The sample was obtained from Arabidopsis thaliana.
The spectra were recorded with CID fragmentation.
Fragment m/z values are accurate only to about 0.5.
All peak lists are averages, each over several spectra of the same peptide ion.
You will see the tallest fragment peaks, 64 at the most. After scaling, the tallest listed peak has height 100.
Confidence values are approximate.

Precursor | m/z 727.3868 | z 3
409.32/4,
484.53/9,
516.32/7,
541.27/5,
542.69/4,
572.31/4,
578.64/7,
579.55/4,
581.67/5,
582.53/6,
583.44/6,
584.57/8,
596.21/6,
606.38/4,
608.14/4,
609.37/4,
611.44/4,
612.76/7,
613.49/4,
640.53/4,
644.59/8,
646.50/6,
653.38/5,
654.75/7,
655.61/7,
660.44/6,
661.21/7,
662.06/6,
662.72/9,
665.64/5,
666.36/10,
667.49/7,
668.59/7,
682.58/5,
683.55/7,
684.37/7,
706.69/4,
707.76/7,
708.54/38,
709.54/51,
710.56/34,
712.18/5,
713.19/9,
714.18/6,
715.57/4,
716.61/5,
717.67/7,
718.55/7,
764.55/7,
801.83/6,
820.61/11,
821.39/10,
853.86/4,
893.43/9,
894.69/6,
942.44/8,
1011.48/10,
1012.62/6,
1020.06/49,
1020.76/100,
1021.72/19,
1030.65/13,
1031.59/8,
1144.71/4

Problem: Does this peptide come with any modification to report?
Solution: Yes, the peptide carries dimethylation on the N-terminus.

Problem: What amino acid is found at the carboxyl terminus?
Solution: It is arginine (R).

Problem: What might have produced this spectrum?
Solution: (+28.03)-IGVNEPSQLAIHENAYGLAR
How sure: 99%

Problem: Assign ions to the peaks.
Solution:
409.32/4 [?],
484.53/9 [?],
516.32/7 [?],
541.27/5 [b5+],
542.69/4 [?],
572.31/4 [y10++],
578.64/7 [?],
579.55/4 [?],
581.67/5 [?],
582.53/6 [?],
583.44/6 [?],
584.57/8 [y16-H2O+++],
596.21/6 [?],
606.38/4 [?],
608.14/4 [?],
609.37/4 [?],
611.44/4 [?],
612.76/7 [?],
613.49/4 [?],
640.53/4 [?],
644.59/8 [?],
646.50/6 [?],
653.38/5 [?],
654.75/7 [?],
655.61/7 [?],
660.44/6 [?],
661.21/7 [?],
662.06/6 [?],
662.72/9 [?],
665.64/5 [?],
666.36/10 [?],
667.49/7 [?],
668.59/7 [?],
682.58/5 [?],
683.55/7 [?],
684.37/7 [?],
706.69/4 [?],
707.76/7 [?],
708.54/38 [b13++ or b7-NH3+],
709.54/51 [?],
710.56/34 [?],
712.18/5 [?],
713.19/9 [?],
714.18/6 [?],
715.57/4 [?],
716.61/5 [?],
717.67/7 [?],
718.55/7 [?],
764.55/7 [y7+],
801.83/6 [?],
820.61/11 [y15++],
821.39/10 [?],
853.86/4 [?],
893.43/9 [y8+],
894.69/6 [?],
942.44/8 [?],
1011.48/10 [y19-NH3++ or y19-H2O++],
1012.62/6 [?],
1020.06/49 [y19++],
1020.76/100 [?],
1021.72/19 [?],
1030.65/13 [y9+],
1031.59/8 [y9+ M+1],
1144.71/4 [?]